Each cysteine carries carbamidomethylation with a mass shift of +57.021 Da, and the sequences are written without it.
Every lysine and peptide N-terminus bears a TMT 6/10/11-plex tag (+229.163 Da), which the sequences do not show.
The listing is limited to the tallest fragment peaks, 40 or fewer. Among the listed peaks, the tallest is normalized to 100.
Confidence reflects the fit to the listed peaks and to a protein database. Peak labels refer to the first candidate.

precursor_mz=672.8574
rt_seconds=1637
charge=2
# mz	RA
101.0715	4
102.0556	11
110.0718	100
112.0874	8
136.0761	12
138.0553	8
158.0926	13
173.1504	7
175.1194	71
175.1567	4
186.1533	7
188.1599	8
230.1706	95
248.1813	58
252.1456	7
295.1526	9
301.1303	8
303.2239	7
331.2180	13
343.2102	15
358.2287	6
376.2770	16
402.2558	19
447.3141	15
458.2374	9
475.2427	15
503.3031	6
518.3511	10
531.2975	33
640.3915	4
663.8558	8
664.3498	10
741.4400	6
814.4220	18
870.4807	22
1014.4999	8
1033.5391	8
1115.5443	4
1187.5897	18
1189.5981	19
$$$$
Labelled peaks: 175.12 y1 +R | 475.24 y3 +YH | 814.42 y6 +PLE | 1014.50 y8 +AE | 331.22 b1 +T | 402.26 b2 +A | 531.30 b3 +E | 741.44 b5 +PL | 870.48 b6 +E | 1033.54 b7 +Y | 158.09 y1-NH3 | 295.15 y2-NH3 | 303.22 a1 | 503.30 a3 | 663.86 prec-H2O 2+ | 664.35 prec-NH3 2+ | 301.13 YH internal | 102.06 imm E | 110.07 imm H | 112.09 imm R-NH3 | 136.08 imm Y | 230.17 intact tag
Best match: TAEPLEYHR
Est. probability: 0.99
PTMs: only the fixed ones
Mass error: -2.5 ppm
Source protein: Ribosomal RNA-processing protein 43 (EXOSC8, A0A669EEK8)

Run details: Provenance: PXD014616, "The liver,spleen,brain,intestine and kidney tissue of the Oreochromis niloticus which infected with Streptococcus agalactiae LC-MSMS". The material is from Oreochromis niloticus niloticus. Recorded for this sample: fraction: 5. Cleaved with trypsin. Mass spectrometer: Q Exactive. Fragmentation method: HCD.